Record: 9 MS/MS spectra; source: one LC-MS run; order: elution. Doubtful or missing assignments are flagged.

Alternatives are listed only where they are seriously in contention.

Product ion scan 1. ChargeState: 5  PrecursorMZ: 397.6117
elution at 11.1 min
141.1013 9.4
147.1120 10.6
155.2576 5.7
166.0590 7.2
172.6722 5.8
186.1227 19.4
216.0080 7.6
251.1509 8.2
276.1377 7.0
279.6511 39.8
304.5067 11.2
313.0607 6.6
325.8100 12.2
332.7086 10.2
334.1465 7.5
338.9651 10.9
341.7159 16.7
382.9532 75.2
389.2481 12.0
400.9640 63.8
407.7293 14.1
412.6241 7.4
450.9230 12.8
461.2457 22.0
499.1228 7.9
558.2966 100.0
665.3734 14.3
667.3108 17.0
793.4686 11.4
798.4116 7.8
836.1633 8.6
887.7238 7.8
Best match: M(ox)KN(deam)GSVVRPSPAGKPGGATR
Assignment confidence: favoured, 70%
Alternatives: anything else [outside chance, 30%]
Fragment assignments: 461.25 is y5, 558.30 is y6, 279.65 is y6^2+, 407.73 is y9^2+, 304.51 is y10^3+, 450.92 is y14^3+, 276.14 is b2

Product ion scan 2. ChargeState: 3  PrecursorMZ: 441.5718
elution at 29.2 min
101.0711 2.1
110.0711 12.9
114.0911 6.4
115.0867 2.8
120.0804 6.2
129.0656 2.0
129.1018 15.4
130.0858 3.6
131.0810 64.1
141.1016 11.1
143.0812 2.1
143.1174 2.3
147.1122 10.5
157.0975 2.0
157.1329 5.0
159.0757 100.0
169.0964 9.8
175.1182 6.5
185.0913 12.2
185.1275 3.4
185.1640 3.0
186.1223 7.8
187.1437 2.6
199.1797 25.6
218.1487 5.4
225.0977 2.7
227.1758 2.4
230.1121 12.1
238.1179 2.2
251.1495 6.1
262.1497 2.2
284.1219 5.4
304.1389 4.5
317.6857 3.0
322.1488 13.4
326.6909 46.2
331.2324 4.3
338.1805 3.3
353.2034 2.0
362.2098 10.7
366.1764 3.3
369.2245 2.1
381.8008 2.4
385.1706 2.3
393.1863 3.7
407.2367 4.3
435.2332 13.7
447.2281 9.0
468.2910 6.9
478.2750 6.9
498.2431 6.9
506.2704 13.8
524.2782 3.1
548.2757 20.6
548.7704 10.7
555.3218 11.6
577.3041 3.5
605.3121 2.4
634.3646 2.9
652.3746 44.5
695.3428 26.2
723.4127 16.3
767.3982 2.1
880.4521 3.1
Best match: IITDK(cam)FTGQSR
Assignment confidence: favoured, 70%
Alternatives: anything else [outside chance, 30%]
Fragment assignments: 175.12 is y1, 262.15 is y2, 447.23 is y4, 548.28 is y5, 695.34 is y6, 880.45 is y7, 498.24 is y8^2+, 548.77 is y9^2+, 605.31 is y10^2+, 227.18 is b2, 199.18 is a2, 101.07 is immonium Q, 120.08 is immonium F

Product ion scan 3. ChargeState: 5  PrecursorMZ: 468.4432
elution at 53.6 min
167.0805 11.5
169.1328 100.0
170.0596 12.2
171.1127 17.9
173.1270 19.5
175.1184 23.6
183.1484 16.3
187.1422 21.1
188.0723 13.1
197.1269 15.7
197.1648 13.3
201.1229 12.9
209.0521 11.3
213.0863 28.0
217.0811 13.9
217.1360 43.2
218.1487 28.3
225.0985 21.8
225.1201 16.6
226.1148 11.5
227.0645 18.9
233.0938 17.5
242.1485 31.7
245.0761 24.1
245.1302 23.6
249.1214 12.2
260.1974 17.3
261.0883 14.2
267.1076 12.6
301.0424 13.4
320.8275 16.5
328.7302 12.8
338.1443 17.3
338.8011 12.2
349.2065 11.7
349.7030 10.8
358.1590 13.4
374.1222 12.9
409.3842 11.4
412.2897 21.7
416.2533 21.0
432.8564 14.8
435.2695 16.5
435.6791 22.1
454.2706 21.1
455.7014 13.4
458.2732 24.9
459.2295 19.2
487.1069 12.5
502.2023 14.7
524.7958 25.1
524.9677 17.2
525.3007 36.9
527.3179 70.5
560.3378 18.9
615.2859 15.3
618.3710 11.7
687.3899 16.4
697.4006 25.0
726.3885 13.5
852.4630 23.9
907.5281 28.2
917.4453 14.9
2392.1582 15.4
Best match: LMEDEFAEHSIKPIHNVSIK isolated at M+1
Assignment confidence: probable, 90%
Formula: C104H165N27O32S | Intensity explained: 22% | Bonds covered: 8 of 19 | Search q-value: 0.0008 | Stretches of unproven order: L1-M2, E3-F6, A7-E8, S10-K12, P13-I14, N16-S18, I19-K20
Fragment assignments: 260.20 is y2, 560.34 is y5, 697.40 is y6, 349.21 is y6^2+, 907.53 is y8, 454.27 is y8^2+, 618.37 is y11^2+, 458.27 is y12^3+, 524.97 is y14^3+, 245.13 is b2, 217.14 is a2, 525.30 is y14^3+ isotope

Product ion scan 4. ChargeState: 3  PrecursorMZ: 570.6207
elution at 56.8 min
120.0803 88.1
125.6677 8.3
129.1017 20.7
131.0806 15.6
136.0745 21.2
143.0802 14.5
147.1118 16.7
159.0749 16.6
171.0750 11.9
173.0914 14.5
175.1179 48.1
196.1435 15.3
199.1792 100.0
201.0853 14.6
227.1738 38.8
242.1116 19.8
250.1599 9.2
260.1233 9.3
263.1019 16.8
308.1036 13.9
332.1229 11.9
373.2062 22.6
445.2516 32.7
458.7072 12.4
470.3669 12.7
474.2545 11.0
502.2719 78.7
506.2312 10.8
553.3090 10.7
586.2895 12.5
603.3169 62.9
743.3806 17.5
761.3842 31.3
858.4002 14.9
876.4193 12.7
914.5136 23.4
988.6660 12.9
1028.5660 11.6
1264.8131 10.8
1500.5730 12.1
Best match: LLTSAAEFDSATGGVNR isolated at M+1
Assignment confidence: probable, 90%
Formula: C72H117N21O27 | Intensity explained: 73% | Bonds covered: 7 of 16 | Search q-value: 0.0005 | Stretches of unproven order: T3-F8, S10-A11, G14-N16
Fragment assignments: 175.12 is y1, 445.25 is y4, 502.27 is y5, 603.32 is y6, 761.38 is y8, 876.42 is y9, 227.17 is b2, 586.29 is y6-17, 743.38 is y8-18, 858.40 is y9-18, 199.18 is a2, 131.08 is int(SA-28), 143.08 is int(AA), 159.07 is int(SA), 173.09 is int(AT), 201.09 is int(AE), 242.11 is int(TSA-18), 260.12 is int(TSA), 263.10 is int(FD), 373.21 is int(LTSA), 120.08 is immonium F

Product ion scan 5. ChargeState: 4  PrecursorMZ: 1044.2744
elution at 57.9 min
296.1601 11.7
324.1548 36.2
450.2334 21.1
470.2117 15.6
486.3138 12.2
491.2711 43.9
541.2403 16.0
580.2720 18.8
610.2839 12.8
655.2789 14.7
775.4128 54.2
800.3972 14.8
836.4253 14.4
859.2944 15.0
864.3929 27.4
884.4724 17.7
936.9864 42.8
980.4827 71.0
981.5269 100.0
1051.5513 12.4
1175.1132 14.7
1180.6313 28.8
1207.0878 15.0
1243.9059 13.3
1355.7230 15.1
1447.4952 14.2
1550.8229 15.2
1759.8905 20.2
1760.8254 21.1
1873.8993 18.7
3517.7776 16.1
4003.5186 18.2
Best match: SLDGINNLKPQPPQEQPPM(ox)QAPPEPPTATTPPATENPKK isolated at M+2
Assignment confidence: uncertain, 55%
Alternatives: anything else [uncertain, 45%]
Fragment assignments: 884.47 is y8, 981.53 is y9, 491.27 is y9^2+, 1355.72 is y13, 775.41 is y15^2+, 936.99 is y18^2+, 1180.63 is b11, 1759.89 is b16, 296.16 is int(PPT), 324.15 is int(PPE), 541.24 is int(PPM(ox)QA), 580.27 is int(PPQEQ), 610.28 is int(PPATEN)

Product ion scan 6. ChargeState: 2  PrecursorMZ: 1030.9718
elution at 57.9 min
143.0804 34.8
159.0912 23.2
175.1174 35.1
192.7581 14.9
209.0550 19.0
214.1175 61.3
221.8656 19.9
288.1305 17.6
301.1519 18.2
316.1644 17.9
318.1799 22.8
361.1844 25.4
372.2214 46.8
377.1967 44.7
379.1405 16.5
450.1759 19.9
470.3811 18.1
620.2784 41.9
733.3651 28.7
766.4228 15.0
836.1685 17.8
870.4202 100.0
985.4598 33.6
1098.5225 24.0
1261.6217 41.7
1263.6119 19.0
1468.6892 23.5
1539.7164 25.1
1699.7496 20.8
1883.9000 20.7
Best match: AAAFC(cam)ANQQLDHLNEAMR isolated at M+1
Assignment confidence: secure, 99%
Formula: C85H134N28O28S2 | Intensity explained: 62% | Bonds covered: 12 of 17 | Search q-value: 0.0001 | Stretches of unproven order: N7-Q9, N14-E15, A16-M17
Fragment assignments: 175.12 is y1, 377.20 is y3, 620.28 is y5, 733.37 is y6, 870.42 is y7, 985.46 is y8, 1098.52 is y9, 1468.69 is y12, 1539.72 is y13, 1699.75 is y14, 143.08 is b2, 214.12 is b3, 361.18 is b4, 379.14 is int(AFC(cam)), 450.18 is int(AAFC(cam))

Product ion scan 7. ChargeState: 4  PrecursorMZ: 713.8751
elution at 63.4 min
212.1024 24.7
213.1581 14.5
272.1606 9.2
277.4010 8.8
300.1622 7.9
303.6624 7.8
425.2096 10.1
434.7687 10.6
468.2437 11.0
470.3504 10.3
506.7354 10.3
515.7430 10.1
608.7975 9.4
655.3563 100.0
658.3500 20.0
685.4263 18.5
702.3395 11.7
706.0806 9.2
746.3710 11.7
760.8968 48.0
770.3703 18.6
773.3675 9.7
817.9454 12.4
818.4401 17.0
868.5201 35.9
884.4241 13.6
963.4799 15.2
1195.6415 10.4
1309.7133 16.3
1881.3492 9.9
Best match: QSVQSATSSATAVIPNPPTIKDSPAVER isolated at M+1
Assignment confidence: uncertain, 60%
Alternatives: anything else [uncertain, 40%]
Fragment assignments: 658.35 is y6, 773.37 is y7, 1309.71 is y12, 655.36 is y12^2+, 760.90 is y14^2+, 702.34 is b7, 1195.64 is y11-17, 425.21 is b4-18, 212.10 is int(PN), 213.16 is int(VI), 272.16 is int(TAV)

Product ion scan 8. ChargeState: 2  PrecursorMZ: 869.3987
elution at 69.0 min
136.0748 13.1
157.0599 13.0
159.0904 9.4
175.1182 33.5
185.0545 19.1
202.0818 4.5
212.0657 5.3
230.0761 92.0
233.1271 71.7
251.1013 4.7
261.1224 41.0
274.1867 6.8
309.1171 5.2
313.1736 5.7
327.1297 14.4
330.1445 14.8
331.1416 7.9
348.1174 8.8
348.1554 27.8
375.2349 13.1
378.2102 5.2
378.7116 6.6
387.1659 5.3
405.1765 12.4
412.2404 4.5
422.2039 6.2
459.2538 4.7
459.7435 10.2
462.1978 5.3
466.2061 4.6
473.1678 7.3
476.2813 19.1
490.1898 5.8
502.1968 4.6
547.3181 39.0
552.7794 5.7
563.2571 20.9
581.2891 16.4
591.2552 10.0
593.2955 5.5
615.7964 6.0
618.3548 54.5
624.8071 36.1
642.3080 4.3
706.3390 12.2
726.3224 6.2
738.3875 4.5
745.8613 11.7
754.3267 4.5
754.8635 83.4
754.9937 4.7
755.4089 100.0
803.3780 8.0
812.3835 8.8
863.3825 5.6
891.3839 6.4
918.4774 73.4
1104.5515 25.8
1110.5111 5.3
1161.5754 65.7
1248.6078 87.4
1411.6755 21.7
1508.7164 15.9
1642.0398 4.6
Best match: NN(deam)PYSGWYHAATTVR
Assignment confidence: probable, 85%
Alternatives: N(deam)NPYSGWYHAATTVR [outside chance, 10%]
The site of the modification is ambiguous.
Formula: C78H108N22O24 | Error: -4.5 ppm | Intensity explained: 88% | Bonds covered: 14 of 14 | Stretches of unproven order: none
Fragment assignments for the first candidate: 175.12 is y1, 274.19 is y2, 375.23 is y3, 476.28 is y4, 547.32 is y5, 618.35 is y6, 755.41 is y7, 378.21 is y7^2+, 918.48 is y8, 459.74 is y8^2+, 1104.55 is y9, 552.78 is y9^2+, 1161.58 is y10, 581.29 is y10^2+, 1248.61 is y11, 624.81 is y11^2+, 1411.68 is y12, 706.34 is y12^2+, 1508.72 is y13, 754.86 is y13^2+, 812.38 is y14^2+, 230.08 is b2, 327.13 is b3, 490.19 is b4, 459.25 is y4-17, 738.39 is y7-17, 615.80 is y11-18^2+, 745.86 is y13-18^2+, 803.38 is y14-18^2+, 212.07 is b2-18, 309.12 is b3-18, 473.17 is b4-17, 202.08 is a2, 462.20 is a4, 233.13 is int(PY-28), 251.10 is int(YS), 261.12 is int(PY), 330.14 is int(PYS-18), 331.14 is int(SGW), 348.16 is int(PYS), 405.18 is int(PYSG), 591.26 is int(PYSGW), 136.07 is immonium Y, 159.09 is immonium W

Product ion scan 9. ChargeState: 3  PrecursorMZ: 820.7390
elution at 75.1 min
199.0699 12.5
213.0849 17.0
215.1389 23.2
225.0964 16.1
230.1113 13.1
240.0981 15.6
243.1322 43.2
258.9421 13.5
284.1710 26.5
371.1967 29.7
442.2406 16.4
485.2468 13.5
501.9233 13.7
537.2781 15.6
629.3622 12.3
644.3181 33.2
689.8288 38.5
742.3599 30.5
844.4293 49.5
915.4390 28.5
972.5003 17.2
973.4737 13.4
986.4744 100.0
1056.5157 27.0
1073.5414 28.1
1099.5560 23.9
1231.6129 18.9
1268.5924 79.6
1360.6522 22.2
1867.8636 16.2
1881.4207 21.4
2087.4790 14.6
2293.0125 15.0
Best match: KALEGTDAEAIESATQSLMAASHK isolated at M+1
Assignment confidence: probable, 90%
Formula: C102H171N29O39S | Intensity explained: 62% | Bonds covered: 11 of 23 | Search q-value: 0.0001 | Stretches of unproven order: K1-E9, S13-A14, S17-L18, M19-A20, H23-K24
Fragment assignments: 284.17 is y2, 371.20 is y3, 442.24 is y4, 644.32 is y6, 844.43 is y8, 972.50 is y9, 1073.54 is y10, 537.28 is y10^2+, 1231.61 is y12, 1360.65 is y13, 915.44 is b9, 986.47 is b10, 1099.56 is b11, 1056.52 is y10-17, 215.14 is int(LE-28), 225.10 is int(SH), 230.11 is int(TQ), 243.13 is int(LE)

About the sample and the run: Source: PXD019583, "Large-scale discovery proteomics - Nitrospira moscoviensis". The sample under study is from Nitrospira moscoviensis. Conditions of this sample: run type: fraction series; strain: M-1; genome: NZ_CP011801.1; material: cells; medium: NOB mineral salts medium with nitrite; setting: membrane bioreactor, steady state; extract: soluble protein fraction, high pH reversed-phase fractionated; fraction: high pH fraction 5. The proteins had been digested by trypsin. Mass spectrometer used: Q Exactive.